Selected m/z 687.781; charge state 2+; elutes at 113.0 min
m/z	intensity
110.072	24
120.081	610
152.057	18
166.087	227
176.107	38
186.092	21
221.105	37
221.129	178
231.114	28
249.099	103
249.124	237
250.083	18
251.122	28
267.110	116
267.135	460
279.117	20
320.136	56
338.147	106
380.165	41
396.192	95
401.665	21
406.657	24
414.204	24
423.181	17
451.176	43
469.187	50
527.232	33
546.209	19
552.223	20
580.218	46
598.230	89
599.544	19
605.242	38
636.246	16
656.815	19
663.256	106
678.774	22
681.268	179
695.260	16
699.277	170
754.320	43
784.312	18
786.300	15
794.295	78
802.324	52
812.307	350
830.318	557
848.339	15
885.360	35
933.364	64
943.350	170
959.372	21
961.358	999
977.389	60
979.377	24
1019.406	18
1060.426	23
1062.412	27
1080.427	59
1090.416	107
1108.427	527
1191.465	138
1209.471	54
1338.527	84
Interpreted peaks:
mz,ion
166.087,y1
267.135,y2
414.204,y3
267.110,b2
338.147,b3
469.187,b4
598.230,b5
699.277,b6
830.318,b7
961.358,b8
1108.427,b9
1209.471,b10
605.242,b10(2+)
249.124,y2-H2O
396.192,y3-H2O
527.232,y4-H2O
1019.406,y8-H2O
249.099,b2-H2O
320.136,b3-H2O
451.176,b4-H2O
580.218,b5-H2O
681.268,b6-H2O
812.307,b7-H2O
406.657,b7-H2O(2+)
943.350,b8-H2O
1090.416,b9-H2O
1191.465,b10-H2O
802.324,a7
933.364,a8
1080.427,a9
678.774,precursor-H2O(2+)
251.122,internal-MF-CO
279.117,internal-MF
380.165,internal-MFT
110.072,imm H
120.081,imm F
Shortlist:
1) EHAMETMMFTF: secure, 99%
Monoisotopic mass: 1373.5454 Da
Cleavages seen: 9 of 10
Precursor neutral mass: 1373.547 Da
Order not shown by the fragments: E1-H2

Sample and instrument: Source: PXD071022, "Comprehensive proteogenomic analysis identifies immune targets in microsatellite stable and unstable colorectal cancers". The sample comes from Homo sapiens. Conditions of this sample: material: primary tumor tissue (colon); clinical group: colorectal adenocarcinoma; extract: HLA class I peptides (W6/32 immunoprecipitation). No protease step here; the peptides were measured undigested. Spectra from Orbitrap Ascend.